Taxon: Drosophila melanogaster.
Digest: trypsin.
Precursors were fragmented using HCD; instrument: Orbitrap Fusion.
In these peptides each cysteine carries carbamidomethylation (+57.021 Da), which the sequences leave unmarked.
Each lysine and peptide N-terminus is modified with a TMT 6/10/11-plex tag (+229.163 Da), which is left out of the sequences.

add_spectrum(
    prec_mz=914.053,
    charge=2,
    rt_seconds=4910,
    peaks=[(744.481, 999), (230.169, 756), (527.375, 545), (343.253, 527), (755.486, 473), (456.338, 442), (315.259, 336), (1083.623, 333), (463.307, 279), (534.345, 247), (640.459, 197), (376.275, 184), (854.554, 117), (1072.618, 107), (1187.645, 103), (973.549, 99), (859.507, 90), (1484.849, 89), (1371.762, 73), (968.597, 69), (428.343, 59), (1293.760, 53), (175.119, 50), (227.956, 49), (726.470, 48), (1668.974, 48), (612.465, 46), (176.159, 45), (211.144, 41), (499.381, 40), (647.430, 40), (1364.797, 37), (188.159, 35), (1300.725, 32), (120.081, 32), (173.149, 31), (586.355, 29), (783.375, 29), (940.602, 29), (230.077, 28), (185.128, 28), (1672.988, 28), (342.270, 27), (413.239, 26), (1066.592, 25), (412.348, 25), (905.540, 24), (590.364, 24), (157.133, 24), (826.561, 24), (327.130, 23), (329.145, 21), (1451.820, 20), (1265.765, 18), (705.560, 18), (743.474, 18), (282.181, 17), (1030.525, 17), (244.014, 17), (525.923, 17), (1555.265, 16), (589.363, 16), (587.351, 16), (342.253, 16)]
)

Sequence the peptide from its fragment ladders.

The precursor sits at m/z 914.053 with charge 2+, so the neutral mass is 1826.091 Da.

y series, C-terminal residue first, counted from water plus a proton (19.018):
y1 376.275: +357.257 = K(+229.16)
y2 463.307: +87.032 = S
y3 534.345: +71.038 = A
y4 647.430: +113.085 = L/I
y5 744.481: +97.051 = P
y6 859.507: +115.026 = D
y7 973.549: +114.042 = N
y8 1072.618: +99.069 = V
y9 1187.645: +115.027 = D
y10 1300.725: +113.080 = L/I
y11 1371.762: +71.037 = A
y12 1484.849: +113.087 = L/I
Last y -> MH+ (whole peptide): 342.25 = L/I with the terminal +229.16

b ions read from the N-terminal end; the starting point is a proton (1.007):
b1 343.253: +342.246 = L/I with the terminal +229.16
b2 456.338: +113.085 = L/I
b3 527.375: +71.037 = A
b4 640.459: +113.084 = L/I
b5 755.486: +115.027 = D
b6 854.554: +99.068 = V
b7 968.597: +114.043 = N
b8 1083.623: +115.026 = D
b10 1293.760: +210.137 = a gap, perhaps L/I + P
b11 1364.797: +71.037 = A
b12 1451.820: +87.023 = S
Gap between the last b ion and the whole peptide (MH+, less water): 357.27 = K(+229.16)

The peptide comes out as IIAIDVNDPLASK, calculated mass 1826.092 Da. Note that the steps do not separate L from I.

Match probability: 99%
Peak identities:
y5: 744.48
intact tag: 230.17
b3: 527.38
b1: 343.25
b5: 755.49
b2: 456.34
a1: 315.26
b8: 1083.62
y2: 463.31
y3: 534.35
b4: 640.46
y1: 376.28
b6: 854.55
y8: 1072.62
y9: 1187.65
y7: 973.55
y6: 859.51
y12: 1484.85
y11: 1371.76
b7: 968.60
a2: 428.34
b10: 1293.76
y5-H2O: 726.47
a4: 612.47
internal PL: 211.14
a3: 499.38
y4: 647.43
b11: 1364.80
y10: 1300.73
a7: 940.60
internal ND: 230.08
internal IA: 185.13
internal IAID: 413.24
b8-NH3: 1066.59
precursor-NH3++: 905.54
internal IA-CO: 157.13
a6: 826.56
internal NDP: 327.13
internal DVN: 329.15
b12: 1451.82
a10: 1265.77
internal PLA: 282.18